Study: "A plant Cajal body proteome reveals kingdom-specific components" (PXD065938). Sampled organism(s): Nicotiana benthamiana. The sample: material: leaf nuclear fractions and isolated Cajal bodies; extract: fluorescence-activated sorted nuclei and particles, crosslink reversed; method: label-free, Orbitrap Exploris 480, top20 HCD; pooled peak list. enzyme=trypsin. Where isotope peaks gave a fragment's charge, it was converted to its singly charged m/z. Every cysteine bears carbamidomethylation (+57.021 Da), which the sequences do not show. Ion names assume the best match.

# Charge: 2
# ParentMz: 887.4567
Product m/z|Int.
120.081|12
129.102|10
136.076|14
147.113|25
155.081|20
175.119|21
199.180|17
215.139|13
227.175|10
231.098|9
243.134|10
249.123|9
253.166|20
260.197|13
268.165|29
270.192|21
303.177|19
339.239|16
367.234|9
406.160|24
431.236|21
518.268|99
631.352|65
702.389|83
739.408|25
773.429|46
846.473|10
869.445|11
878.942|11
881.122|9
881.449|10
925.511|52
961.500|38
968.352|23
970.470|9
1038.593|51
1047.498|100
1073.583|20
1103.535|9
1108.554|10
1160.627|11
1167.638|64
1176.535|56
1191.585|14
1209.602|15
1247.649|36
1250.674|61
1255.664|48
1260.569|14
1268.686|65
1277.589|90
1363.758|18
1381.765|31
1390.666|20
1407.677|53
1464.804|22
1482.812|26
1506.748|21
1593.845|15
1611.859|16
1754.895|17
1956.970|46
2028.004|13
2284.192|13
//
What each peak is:
147.11 → y1 +K
260.20 → y2 +I
1073.58 → y9
1247.65 → y11 +SS
1407.68 → y12 +C
1506.75 → y13 +V
155.08 → b2 +GP
268.17 → b3 +I
367.23 → b4 +V
129.10 → y1-H2O
339.24 → a4
878.94 → prec-NH3^2
Call: GPIVCSSEQELNSLIK
How sure: 90%
Mods: only the fixed ones
Elemental formula: C75H128N20O27S
Precursor mass error: +0.6 ppm
Intensity explained: 14%
Bond coverage: 7 of 15
Measured neutral mass: 1772.899 Da
Order not fixed by the main ion series: G1-P2, E8-L14